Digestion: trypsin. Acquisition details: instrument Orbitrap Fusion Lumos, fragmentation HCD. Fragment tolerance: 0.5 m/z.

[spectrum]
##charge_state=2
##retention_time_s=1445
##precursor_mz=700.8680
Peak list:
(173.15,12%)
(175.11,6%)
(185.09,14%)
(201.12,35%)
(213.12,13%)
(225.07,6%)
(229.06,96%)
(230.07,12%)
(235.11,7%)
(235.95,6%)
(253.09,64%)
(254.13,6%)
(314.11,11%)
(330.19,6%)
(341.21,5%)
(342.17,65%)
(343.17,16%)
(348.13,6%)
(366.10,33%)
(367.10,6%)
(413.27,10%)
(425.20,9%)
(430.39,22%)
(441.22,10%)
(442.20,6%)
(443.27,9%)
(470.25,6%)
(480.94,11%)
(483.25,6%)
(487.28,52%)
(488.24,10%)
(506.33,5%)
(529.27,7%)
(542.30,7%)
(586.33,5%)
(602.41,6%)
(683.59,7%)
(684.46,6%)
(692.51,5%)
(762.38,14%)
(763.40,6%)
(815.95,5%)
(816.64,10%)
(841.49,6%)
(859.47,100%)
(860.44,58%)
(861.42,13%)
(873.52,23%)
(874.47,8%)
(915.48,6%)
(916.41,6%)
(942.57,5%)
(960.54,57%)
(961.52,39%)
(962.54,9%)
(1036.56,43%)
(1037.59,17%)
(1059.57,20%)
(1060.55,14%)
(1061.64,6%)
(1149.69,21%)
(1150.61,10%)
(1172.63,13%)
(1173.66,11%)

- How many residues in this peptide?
  13 residues in total.

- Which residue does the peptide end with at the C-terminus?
  K, lysine.

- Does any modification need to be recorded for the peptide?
  Nope.

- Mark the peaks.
  506.33 -> y(4); 762.38 -> y(7); 859.47 -> y(8); 430.39 -> y(8)(2+); 960.54 -> y(9); 480.94 -> y(9)(2+); 1059.57 -> y(10); 1172.63 -> y(11); 229.06 -> b(2); 342.17 -> b(3); 441.22 -> b(4); 542.30 -> b(5); 841.49 -> y(8)-H2O; 942.57 -> y(9)-H2O; 201.12 -> a(2); 314.11 -> a(3); 413.27 -> a(4); 763.40 -> y(7) M+1; 860.44 -> y(8) M+1; 961.52 -> y(9) M+1; 1060.55 -> y(10) M+1; 1173.66 -> y(11) M+1

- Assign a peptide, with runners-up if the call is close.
  1) VELVTPGAQETEK, near certain

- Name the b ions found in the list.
  b2, b3, b4 and b5.

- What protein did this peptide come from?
  Periaxin (Prx, O55103), residues 1045 to 1057.

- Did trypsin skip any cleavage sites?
  The peptide contains none.